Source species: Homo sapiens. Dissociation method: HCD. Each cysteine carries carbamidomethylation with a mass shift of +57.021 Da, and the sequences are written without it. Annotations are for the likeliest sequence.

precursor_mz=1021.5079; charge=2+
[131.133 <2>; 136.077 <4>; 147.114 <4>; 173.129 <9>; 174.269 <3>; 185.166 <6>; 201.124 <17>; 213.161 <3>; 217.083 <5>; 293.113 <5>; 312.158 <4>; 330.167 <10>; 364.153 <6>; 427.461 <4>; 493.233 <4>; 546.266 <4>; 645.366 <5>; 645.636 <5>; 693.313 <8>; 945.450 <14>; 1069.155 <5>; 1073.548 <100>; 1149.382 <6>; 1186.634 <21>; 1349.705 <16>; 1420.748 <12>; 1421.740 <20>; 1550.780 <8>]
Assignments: 136.077 = immonium Y, 147.114 = y1, 173.129 = a2, 201.124 = b2, 293.113 = int(EY), 312.158 = b3-H2O, 330.167 = b3, 364.153 = int(YEA), 493.233 = b4, 645.366 = y5, 693.313 = b6, 1073.548 = y9, 1186.634 = y10, 1349.705 = y11, 1420.748 = y12, 1421.740 = y12 isotope
Sequence: SLEYEAYLPMAENEVRK - 99%
Monoisotopic mass: 2040.9826 Da | Precursor error: +9.1 ppm | Backbone bonds with an ion: 9 of 16 | Taxon: Homo sapiens | Measured neutral mass: 2041.001 Da